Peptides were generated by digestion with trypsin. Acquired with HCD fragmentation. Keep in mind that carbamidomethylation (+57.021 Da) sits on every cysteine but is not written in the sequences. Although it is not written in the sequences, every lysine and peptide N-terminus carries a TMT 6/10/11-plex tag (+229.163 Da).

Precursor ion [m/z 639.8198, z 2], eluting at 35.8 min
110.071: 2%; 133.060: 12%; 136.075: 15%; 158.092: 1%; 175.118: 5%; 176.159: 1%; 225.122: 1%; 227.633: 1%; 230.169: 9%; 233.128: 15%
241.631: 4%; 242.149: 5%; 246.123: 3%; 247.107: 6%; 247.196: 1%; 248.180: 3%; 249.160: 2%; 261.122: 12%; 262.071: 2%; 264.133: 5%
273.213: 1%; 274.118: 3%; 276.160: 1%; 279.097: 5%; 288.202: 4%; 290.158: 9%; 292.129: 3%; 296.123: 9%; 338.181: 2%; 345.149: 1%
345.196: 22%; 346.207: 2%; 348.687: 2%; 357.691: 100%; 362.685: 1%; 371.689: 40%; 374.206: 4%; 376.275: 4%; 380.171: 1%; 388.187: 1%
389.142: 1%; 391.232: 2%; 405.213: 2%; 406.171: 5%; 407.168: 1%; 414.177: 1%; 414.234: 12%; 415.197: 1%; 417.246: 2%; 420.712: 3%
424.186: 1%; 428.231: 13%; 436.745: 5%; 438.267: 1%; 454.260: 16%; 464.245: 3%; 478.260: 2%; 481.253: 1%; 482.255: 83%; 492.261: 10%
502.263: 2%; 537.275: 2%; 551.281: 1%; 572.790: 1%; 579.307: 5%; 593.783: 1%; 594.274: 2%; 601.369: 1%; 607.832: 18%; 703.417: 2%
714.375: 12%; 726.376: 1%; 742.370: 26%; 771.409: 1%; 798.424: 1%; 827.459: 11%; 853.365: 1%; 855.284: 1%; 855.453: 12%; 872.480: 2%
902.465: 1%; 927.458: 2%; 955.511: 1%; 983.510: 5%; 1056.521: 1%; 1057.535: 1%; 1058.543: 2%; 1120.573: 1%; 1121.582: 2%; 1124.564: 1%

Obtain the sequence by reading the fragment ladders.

Charge 2+ and m/z 639.8198 put the neutral mass of the precursor at 1277.625 Da.

y-ion series, C-terminus onward, starting at 19.018 (water plus a proton):
y1 133.060: +114.042 = N
y2 296.123: +163.063 = Y
y3 424.186: +128.063 = Q
Last y -> MH+ (whole peptide): 854.45 = a gap, left open

With a proton (1.007) as the starting point, the b ladder from the N-terminus reads:
b1 345.196: +344.189 = D with the terminal +229.16
b2 482.255: +137.059 = H
b3 579.307: +97.052 = P
b4 742.370: +163.063 = Y
b5 855.453: +113.083 = L/I
b6 983.510: +128.057 = Q
Last b ion to MH+ minus water: 277.11 = a mass that would fit N + Y

Spectrum assigned to DHPYIQYN (calc. 1277.624 Da). The steps do not tell L from I, so the letters chosen there are not shown by the ladders.

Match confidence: 0.99
Peaks accounted for: 133.060 (y1), 296.123 (y2), 424.186 (y3), 345.196 (b1), 482.255 (b2), 579.307 (b3), 742.370 (b4), 371.689 (b4^2+), 855.453 (b5), 428.231 (b5^2+), 983.510 (b6), 492.261 (b6^2+), 279.097 (y2-NH3), 406.171 (y3-H2O), 464.245 (b2-H2O), 362.685 (b4-H2O^2+), 454.260 (a2), 714.375 (a4), 827.459 (a5), 955.511 (a6), 233.128 (int(PY-CO)), 242.149 (int(IQ)), 261.122 (int(PY)), 264.133 (int(QY-CO)), 292.129 (int(QY)), 374.206 (int(PYI)), 405.213 (int(YIQ)), 502.263 (int(PYIQ)), 110.071 (immonium H), 136.075 (immonium Y), 230.169 (cleaved tag)